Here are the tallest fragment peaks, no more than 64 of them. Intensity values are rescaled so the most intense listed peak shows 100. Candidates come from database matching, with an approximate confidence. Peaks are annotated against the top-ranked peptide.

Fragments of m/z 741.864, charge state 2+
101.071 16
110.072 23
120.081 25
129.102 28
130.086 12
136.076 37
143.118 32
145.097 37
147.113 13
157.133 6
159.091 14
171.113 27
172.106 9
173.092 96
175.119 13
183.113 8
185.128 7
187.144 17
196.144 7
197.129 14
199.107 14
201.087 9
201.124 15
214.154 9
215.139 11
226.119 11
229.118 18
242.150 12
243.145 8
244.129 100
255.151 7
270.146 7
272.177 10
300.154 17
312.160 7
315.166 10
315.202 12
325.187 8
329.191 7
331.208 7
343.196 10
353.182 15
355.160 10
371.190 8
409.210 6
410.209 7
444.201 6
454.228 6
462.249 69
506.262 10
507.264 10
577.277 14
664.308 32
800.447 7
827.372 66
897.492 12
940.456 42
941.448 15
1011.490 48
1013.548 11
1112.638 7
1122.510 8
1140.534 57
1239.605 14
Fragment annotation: 244.129 b3, 173.092 b2, 462.249 y4, 827.372 y7, 1140.534 y10, 1011.490 y9, 940.456 y8, 136.076 imm(Y), 145.097 a2, 664.308 y6, 143.118 int AV-CO, 171.113 int AV, 229.118 int VE, 300.154 int AVE, 201.124 int VE-CO, 577.277 y5, 1239.605 y11, 315.202 a4, 242.150 int AAV, 226.119 b3-H2O, 343.196 b4, 172.106 y1-NH3, 201.087 int EA, 371.190 int AAVE, 325.187 b4-H2O, 243.145 y2-NH3, 185.128 int AL, 331.208 y3, 454.228 b5-H2O, 157.133 int AL-CO
Best hit: TAAVEALYSDMAAR[Methyl] [very low]
Observed mass: 1481.713 Da

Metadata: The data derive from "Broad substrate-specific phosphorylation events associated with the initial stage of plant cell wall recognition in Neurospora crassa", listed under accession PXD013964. Organism(s): Neurospora crassa. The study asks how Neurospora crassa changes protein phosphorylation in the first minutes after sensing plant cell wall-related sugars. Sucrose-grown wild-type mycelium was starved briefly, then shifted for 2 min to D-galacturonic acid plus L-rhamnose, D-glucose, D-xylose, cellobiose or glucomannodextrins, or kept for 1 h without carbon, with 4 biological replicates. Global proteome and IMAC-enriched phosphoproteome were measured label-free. Cleavage enzyme: trypsin. Data were collected on Q Exactive.